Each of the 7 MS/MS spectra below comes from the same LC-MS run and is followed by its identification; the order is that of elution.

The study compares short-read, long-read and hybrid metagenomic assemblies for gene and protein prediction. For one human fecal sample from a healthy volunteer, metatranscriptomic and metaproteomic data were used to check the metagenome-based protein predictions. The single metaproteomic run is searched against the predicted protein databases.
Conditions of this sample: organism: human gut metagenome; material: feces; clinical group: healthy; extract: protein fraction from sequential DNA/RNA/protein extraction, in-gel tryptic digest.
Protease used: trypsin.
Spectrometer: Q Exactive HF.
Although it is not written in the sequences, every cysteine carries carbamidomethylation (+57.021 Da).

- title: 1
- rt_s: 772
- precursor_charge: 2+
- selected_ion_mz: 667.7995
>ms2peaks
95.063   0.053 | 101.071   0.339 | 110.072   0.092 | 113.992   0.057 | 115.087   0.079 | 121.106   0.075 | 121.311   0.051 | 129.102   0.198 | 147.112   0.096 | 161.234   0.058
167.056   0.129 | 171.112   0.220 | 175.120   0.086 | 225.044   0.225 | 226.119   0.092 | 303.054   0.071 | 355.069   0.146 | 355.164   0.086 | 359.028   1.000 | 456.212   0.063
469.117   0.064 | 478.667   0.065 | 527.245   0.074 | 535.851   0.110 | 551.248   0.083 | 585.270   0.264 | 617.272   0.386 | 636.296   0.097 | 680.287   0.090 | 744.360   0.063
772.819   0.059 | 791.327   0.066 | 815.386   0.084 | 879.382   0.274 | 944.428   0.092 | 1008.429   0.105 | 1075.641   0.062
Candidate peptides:
1. TPQEAQEEM[Oxidation]QK [very high]
Formula: C53H87N15O23S
Ions assigned: 617.272 [y10(2+)] | 101.071 [imm. Q] | 879.382 [y7] | 585.270 [y10-64(2+)] | 171.112 [a2] | 129.102 [y1-18] | 1008.429 [y8] | 147.112 [y1] | 944.428 [y8-64] | 680.287 [y5] | 815.386 [y7-64] | 551.248 [y4] | 527.245 [b5] | 791.327 [y6-17] | 456.212 [b4]

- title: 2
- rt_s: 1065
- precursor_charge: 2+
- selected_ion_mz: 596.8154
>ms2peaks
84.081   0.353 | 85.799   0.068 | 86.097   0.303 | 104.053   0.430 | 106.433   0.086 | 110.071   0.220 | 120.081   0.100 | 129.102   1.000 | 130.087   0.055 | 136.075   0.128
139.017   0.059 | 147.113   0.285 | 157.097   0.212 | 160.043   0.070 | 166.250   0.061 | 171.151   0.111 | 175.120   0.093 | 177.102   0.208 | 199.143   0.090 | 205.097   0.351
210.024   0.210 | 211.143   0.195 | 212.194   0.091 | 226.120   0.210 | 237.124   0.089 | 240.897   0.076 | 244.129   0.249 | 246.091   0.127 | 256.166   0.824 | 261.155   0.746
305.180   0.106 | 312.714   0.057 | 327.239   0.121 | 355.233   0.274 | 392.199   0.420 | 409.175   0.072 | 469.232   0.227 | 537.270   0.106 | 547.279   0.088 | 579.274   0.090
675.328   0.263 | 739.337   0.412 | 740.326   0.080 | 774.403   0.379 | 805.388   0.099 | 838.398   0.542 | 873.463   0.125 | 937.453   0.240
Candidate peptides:
1. VGVVVSDKM[Oxidation]DK [very high]
Formula: C50H89N13O18S
Ions assigned: 129.102 [a2] | 256.166 [b3] | 838.398 [y7] | 104.053 [imm. M] | 739.337 [y6] | 774.403 [y7-64] | 84.081 [imm. K-17] | 147.113 [y1] | 355.233 [b4] | 675.328 [y6-64] | 244.129 [y2-18] | 469.232 [y8(2+)] | 157.097 [b2] | 873.463 [y8-64] | 327.239 [a4] | 171.151 [int. VV-28] | 537.270 [y4] | 199.143 [int. VV] | 547.279 [y10(2+)] | 409.175 [y3] | 130.087 [y1-17]

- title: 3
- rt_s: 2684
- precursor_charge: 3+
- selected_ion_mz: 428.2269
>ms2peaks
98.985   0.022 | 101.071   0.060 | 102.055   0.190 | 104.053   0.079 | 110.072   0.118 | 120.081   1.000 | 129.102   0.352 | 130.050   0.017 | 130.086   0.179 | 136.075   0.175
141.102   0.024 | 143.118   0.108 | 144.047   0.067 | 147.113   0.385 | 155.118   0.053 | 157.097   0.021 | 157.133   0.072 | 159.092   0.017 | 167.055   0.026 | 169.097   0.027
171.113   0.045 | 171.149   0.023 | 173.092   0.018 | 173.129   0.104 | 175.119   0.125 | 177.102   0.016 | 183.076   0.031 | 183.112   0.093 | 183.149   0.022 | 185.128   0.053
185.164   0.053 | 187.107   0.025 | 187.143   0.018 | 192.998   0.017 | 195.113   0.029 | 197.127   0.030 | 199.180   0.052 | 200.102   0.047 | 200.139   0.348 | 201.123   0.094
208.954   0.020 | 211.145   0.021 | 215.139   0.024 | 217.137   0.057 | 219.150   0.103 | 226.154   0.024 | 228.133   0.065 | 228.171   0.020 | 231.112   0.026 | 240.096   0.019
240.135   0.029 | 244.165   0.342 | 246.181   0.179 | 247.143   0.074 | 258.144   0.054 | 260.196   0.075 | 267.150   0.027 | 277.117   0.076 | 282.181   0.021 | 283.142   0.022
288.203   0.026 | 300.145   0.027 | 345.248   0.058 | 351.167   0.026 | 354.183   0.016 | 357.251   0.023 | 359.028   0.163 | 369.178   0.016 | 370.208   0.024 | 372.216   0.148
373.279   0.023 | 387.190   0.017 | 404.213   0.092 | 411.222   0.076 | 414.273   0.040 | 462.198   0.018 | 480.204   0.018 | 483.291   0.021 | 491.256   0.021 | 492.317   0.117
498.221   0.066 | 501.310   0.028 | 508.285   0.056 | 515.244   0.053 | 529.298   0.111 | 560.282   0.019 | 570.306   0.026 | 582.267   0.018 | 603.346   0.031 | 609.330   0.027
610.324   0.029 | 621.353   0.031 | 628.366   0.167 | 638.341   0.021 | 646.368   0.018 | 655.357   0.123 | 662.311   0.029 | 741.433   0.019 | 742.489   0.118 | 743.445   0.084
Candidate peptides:
1. KEEQFEFVVK [very high]
Formula: C60H91N13O18
Ions assigned: 120.081 [imm. F] | 147.113 [y1] | 129.102 [y1-18] | 102.055 [imm. E] | 246.181 [y2] | 130.086 [y1-17] | 492.317 [y4] | 173.129 [y3(2+)] | 498.221 [b4-17] | 101.071 [imm. Q] | 345.248 [y3] | 258.144 [b2] | 515.244 [b4] | 621.353 [y5] | 603.346 [y5-18] | 662.311 [b5] | 240.135 [b2-18] | 228.171 [y2-18] | 387.190 [b3] | 369.178 [b3-18]

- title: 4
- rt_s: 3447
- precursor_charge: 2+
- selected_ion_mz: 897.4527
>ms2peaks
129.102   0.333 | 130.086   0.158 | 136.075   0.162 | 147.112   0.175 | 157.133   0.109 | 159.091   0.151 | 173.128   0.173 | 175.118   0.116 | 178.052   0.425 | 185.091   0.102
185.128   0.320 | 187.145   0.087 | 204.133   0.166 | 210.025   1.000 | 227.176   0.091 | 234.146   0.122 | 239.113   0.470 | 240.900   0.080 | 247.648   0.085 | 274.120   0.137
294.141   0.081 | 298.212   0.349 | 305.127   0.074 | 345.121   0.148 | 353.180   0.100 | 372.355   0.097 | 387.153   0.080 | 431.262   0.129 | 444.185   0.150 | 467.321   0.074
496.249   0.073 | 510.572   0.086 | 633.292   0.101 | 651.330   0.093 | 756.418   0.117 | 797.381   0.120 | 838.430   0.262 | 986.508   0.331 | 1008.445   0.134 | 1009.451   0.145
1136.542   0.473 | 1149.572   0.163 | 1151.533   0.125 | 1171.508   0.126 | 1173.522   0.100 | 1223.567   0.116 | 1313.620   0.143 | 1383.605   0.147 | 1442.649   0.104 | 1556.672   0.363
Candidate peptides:
1. ALILCSPSNPTGSVYSK [high]
Formula: C78H128N20O26S
Ions assigned: 1136.542 [y11] | 298.212 [b3] | 129.102 [y1-18] | 185.128 [b2] | 838.430 [y8] | 147.112 [y1] | 136.075 [imm. Y] | 130.086 [y1-17] | 345.121 [int. CSP] | 1383.605 [y13] | 234.146 [y2] | 1223.567 [y12] | 157.133 [a2]

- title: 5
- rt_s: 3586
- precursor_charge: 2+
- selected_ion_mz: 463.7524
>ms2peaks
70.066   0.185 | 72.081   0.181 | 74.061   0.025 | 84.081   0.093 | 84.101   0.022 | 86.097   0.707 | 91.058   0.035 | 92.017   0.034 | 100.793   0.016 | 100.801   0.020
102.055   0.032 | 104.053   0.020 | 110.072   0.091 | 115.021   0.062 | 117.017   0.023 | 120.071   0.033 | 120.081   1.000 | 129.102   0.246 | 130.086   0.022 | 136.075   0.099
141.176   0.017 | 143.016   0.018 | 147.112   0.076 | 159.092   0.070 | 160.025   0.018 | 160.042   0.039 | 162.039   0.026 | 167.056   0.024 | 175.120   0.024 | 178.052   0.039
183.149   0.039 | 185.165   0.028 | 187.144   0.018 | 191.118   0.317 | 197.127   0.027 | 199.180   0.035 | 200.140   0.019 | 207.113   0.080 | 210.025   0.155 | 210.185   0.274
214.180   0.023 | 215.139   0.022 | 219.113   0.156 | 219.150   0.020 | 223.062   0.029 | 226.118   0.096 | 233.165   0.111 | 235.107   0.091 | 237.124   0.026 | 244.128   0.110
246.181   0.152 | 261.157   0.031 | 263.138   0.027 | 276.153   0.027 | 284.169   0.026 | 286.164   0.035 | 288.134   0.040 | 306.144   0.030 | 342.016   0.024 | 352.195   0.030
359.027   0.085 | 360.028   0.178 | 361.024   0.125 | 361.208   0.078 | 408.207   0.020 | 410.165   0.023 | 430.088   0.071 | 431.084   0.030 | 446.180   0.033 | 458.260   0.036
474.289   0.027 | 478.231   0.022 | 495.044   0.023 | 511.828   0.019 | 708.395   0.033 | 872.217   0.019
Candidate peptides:
1. FASFLDVK [very high]
Formula: C45H67N9O12
Ions assigned: 120.081 [imm. F] | 86.097 [imm. L/I] | 191.118 [a2] | 129.102 [y1-18] | 72.081 [imm. V] | 219.113 [b2] | 246.181 [y2] | 233.165 [int. FL-28] | 84.081 [imm. K-17] | 235.107 [int. SF] | 207.113 [int. SF-28] | 361.208 [y3] | 147.112 [y1] | 288.134 [b3-18] | 708.395 [y6] | 261.157 [int. FL] | 306.144 [b3] | 474.289 [y4] | 130.086 [y1-17]

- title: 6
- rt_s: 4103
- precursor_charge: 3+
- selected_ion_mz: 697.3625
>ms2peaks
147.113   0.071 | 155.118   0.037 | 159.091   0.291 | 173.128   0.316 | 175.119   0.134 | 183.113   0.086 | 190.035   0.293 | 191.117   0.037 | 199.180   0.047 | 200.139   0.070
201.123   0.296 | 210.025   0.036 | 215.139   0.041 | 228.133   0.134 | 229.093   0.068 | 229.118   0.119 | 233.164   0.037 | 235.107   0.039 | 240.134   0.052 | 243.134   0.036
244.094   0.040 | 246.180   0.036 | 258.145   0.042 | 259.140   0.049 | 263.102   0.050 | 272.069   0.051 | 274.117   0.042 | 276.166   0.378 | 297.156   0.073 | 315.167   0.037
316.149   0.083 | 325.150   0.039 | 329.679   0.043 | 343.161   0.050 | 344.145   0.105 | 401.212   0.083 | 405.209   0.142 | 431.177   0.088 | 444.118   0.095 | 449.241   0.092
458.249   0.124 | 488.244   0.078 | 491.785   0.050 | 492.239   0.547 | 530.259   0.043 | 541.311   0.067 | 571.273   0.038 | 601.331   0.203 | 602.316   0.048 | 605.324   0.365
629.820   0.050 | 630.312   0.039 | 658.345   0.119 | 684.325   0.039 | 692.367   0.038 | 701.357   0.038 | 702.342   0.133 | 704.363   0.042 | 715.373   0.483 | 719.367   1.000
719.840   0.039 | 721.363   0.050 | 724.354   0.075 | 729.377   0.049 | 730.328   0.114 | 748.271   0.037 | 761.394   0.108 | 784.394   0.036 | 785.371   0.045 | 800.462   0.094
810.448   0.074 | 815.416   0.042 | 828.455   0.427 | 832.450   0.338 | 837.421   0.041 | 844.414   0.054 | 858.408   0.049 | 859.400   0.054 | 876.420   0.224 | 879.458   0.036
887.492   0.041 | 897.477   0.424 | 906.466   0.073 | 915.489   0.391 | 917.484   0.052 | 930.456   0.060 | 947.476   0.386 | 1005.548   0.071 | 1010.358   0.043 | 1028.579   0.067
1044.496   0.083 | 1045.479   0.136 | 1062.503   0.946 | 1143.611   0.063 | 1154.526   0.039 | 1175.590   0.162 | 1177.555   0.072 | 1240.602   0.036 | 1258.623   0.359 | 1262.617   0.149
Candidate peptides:
1. KGSGASLGGLSIDDINLSETR [very high]
Formula: C86H148N26O34
Ions assigned: 719.367 [y6] | 1062.503 [y9] | 492.239 [y4] | 715.373 [b9] | 828.455 [b10] | 897.477 [b11-18] | 915.489 [b11] | 947.476 [y8] | 276.166 [y2] | 605.324 [y5] | 1258.623 [b14] | 832.450 [y7] | 173.128 [int. SL-28] | 201.123 [int. SL] | 601.331 [b7] | 1175.590 [y10] | 1262.617 [y11] | 405.209 [y3] | 1045.479 [y9-17] | 228.133 [int. IN] | 175.119 [y1] | 702.342 [y6-17] | 458.249 [b11(2+)] | 658.345 [b8] | 229.118 [int. ID] | 344.145 [int. IDD] | 800.462 [a10] | 449.241 [b11-18(2+)] | 431.177 [int. SIDD] | 183.113 [int. SL-18] | 401.212 [b5] | 1044.496 [y9-18] | 316.149 [int. SID] | 488.244 [b6] | 810.448 [b10-18] | 297.156 [int. NLS-18] | 200.139 [int. IN-28] | 1028.579 [b12] | 1143.611 [b13] | 930.456 [y8-17] | 240.134 [int. SLG-18] | 629.820 [b14(2+)] | 343.161 [int. DIN] | 259.140 [y2-17] | 329.679 [b8(2+)] | 815.416 [y7-17] | 258.145 [int. SLG] | 887.492 [a11] | 701.357 [y6-18] | 315.167 [int. NLS] | 1240.602 [b14-18]

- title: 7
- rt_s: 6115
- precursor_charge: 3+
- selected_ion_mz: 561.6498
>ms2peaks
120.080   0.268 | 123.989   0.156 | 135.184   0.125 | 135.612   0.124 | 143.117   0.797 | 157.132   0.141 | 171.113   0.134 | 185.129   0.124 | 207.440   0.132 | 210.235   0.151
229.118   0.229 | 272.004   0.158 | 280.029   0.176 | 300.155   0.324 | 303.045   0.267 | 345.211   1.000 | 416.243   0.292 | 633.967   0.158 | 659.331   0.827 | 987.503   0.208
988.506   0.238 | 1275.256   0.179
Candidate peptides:
1. GIIDAILSGAINEAPTK [high]
Formula: C74H127N19O25
Ions assigned: 345.211 [y3] | 659.331 [y6] | 143.117 [a2] | 300.155 [int. IDA] | 416.243 [y4] | 988.506 [y10 M+1] | 229.118 [int. ID] | 987.503 [y10] | 157.132 [int. AI-28] | 171.113 [b2] | 185.129 [int. AI]